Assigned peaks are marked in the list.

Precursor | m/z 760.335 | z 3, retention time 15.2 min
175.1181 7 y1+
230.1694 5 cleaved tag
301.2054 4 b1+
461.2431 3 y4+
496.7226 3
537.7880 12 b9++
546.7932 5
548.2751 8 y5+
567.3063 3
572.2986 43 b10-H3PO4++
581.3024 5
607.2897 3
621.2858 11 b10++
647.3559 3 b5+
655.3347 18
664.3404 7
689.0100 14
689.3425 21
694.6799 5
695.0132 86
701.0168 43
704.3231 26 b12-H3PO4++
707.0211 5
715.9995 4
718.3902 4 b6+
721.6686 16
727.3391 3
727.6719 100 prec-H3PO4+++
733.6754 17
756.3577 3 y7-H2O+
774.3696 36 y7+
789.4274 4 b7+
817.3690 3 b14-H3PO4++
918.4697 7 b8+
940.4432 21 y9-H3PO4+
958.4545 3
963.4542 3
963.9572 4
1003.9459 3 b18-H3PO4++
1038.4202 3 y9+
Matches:
- [TMT6plex]-ATSSAAAERS[Phospho]PS[Phospho]PESTANR - 99%
Modified residues: a TMT 6/10/11-plex tag on the N-terminus, phosphorylation on S10 and phosphorylation on S12
Formula: C82[13C]4H146N27[15N]O40P2
Bond coverage: 11 of 18
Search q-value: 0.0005
Species: Danio rerio
Observed mass: 2277.983 Da

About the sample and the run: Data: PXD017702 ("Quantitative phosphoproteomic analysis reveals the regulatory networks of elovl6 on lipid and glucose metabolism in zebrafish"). Derived from Danio rerio. Sample details: material: liver; extract: IMAC phosphopeptide enrichment; tmt mix: wild type and elovl6 knockout livers. Proteins were subjected to digestion with trypsin. Note that the data were acquired on Q Exactive Plus with HCD fragmentation.